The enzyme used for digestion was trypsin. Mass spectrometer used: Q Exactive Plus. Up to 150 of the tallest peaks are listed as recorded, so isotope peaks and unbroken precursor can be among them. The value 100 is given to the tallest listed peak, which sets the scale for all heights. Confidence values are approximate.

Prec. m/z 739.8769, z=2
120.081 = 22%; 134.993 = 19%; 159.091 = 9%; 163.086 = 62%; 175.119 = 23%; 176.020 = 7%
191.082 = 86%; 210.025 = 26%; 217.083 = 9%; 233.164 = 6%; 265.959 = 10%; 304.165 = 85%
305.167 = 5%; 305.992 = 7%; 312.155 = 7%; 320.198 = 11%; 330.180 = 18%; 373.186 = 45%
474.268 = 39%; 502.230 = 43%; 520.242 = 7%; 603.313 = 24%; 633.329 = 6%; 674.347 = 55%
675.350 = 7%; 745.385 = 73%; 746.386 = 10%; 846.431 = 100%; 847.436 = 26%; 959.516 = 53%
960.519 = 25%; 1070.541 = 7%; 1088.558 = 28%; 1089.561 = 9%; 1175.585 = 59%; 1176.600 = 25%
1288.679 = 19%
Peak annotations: 175.119 -> y(1), 474.268 -> y(4), 603.313 -> y(5), 674.347 -> y(6), 745.385 -> y(7), 846.431 -> y(8), 959.516 -> y(9), 1088.558 -> y(10), 1288.679 -> y(12), 191.082 -> b(1), 304.165 -> b(2), 520.242 -> b(4), 633.329 -> b(5), 1175.585 -> b(11), 1070.541 -> y(10)-H2O, 373.186 -> b(3)-H2O, 502.230 -> b(4)-H2O, 163.086 -> a(1), 217.083 -> internal-SE, 120.081 -> imm. F, 305.167 -> b(2) iso1, 675.350 -> y(6) iso1, 746.386 -> y(7) iso1, 847.436 -> y(8) iso1, 960.519 -> y(9) iso1, 1089.561 -> y(10) iso1
Rank 1: (carb)-FLSELTAAEGLER
Confidence: strong, 90%
Mods: carbamylation on the N-terminus; Elemental formula: C64H103N17O23; Monoisotopic mass: 1477.7413 Da; Backbone bonds with an ion: 11 of 12; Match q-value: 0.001; Precursor neutral mass: 1477.739 Da; Residues the ladder does not order: G10-L11